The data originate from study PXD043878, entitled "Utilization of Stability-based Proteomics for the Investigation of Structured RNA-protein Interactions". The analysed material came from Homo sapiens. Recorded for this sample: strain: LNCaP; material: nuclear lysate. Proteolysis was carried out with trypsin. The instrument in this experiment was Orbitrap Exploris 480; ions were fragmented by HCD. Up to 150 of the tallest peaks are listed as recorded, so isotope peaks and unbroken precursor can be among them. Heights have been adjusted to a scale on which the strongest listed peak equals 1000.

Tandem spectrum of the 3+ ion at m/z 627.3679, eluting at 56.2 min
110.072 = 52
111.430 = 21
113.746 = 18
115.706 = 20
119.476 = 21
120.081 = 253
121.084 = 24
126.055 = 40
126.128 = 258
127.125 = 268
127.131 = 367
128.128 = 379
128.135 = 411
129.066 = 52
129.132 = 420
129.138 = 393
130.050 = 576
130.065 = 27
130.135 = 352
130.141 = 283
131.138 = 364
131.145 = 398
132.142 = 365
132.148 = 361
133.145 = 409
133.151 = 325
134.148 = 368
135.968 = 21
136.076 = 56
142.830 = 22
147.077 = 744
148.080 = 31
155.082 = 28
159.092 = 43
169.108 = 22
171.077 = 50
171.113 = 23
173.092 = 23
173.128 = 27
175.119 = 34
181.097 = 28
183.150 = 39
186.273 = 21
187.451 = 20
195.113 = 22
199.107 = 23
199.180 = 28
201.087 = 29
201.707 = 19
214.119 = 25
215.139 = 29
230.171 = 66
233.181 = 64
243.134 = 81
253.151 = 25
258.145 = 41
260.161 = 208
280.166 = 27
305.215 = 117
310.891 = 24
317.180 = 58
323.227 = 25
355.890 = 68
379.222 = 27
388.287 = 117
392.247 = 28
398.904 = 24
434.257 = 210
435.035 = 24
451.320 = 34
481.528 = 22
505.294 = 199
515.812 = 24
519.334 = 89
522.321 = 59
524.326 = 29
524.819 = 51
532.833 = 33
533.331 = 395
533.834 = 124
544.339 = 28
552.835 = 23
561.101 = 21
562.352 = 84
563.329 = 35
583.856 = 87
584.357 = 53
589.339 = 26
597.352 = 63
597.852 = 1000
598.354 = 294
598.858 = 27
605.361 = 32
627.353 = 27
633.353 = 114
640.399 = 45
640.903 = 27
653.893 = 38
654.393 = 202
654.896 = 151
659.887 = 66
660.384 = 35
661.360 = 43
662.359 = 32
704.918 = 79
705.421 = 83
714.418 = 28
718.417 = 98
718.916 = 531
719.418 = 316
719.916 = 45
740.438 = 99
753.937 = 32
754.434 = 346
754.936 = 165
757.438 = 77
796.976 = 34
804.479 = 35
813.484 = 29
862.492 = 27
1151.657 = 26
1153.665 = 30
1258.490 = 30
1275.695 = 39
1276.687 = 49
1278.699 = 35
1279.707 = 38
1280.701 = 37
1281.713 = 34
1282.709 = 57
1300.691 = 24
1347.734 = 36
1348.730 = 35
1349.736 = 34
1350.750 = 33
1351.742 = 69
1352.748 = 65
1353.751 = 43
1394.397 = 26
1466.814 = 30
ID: (tmtpro)-EAQK(tmtpro)ELEALIQ 99%
Mods: a TMTpro tag on the N-terminus and a TMTpro tag on K4 | Calculated mass: 1879.0912 Da | Explained intensity: 72% | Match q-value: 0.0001 | From protein: Vigilin (HDLBP, Q00341)
Peaks accounted for:
* 147.08 = y1
* 260.16 = y2
* 434.26 = b1
* 505.29 = b2
* 633.35 = b3
* 533.33 = b4²⁺
* 597.85 = b5²⁺
* 654.39 = b6²⁺
* 718.92 = b7²⁺
* 754.43 = b8²⁺
* 129.07 = y1-H2O
* 243.13 = y2-NH3
* 524.33 = b4-H2O²⁺
* 524.82 = b4-NH3²⁺
* 589.34 = b5-NH3²⁺
* 605.36 = a3
* 173.09 = EA-CO internal
* 201.09 = EA internal
* 544.34 = K(tmtpro)E-H2O internal
* 562.35 = K(tmtpro)E internal
* 804.48 = K(tmtpro)ELE internal
* 305.22 = intact tag
* 126.13 = tag reporter
* 127.13 = tag reporter
* 127.13 = tag reporter
* 128.13 = tag reporter
* 128.14 = tag reporter
* 129.13 = tag reporter
* 129.14 = tag reporter
* 130.14 = tag reporter
* 130.14 = tag reporter
* 131.14 = tag reporter
* 131.15 = tag reporter
* 132.14 = tag reporter
* 132.15 = tag reporter
* 133.15 = tag reporter
* 133.15 = tag reporter
* 134.15 = tag reporter
* 148.08 = y1 13C
* 533.83 = b4²⁺ 13C
* 598.35 = b5²⁺ 13C
* 598.86 = b5²⁺ 13C2
* 654.90 = b6²⁺ 13C
* 719.42 = b7²⁺ 13C
* 719.92 = b7²⁺ 13C2
* 754.94 = b8²⁺ 13C